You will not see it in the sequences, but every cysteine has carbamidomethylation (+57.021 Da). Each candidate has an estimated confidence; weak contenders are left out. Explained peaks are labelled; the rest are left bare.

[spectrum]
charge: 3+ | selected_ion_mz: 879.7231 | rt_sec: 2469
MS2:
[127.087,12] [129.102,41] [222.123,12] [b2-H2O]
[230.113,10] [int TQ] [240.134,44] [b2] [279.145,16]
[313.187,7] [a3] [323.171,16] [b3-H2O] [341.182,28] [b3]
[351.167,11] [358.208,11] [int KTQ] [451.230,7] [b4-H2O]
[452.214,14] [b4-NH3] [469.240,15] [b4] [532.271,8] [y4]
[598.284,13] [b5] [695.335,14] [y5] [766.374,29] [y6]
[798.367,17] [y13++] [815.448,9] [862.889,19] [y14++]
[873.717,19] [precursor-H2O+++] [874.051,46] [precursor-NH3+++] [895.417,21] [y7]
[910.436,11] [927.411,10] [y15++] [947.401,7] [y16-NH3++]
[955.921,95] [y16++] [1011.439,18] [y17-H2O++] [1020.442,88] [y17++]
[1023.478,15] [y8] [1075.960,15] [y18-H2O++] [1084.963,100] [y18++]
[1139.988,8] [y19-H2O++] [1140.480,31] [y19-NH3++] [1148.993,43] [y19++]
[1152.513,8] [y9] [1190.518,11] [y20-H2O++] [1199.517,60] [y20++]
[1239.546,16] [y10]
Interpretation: (pyro)-QKTQEEGEERAESEQEAYLRED (99%)
Theoretical neutral mass: 2636.1474 Da | Explained intensity: 90% | Protein: Diablo IAP-binding mitochondrial protein (DIABLO, Q9NR28) | Species: Homo sapiens | Neutral mass: 2636.147 Da

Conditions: Sample: Homo sapiens. Conditions of this sample: clinical group: histologically normal; time: fetal; material: gut; extract: basic reversed-phase peptide fractionation; method: basic reversed-phase fractionation, LTQ Orbitrap Elite; fraction: 03. Spectra were acquired by HCD fragmentation.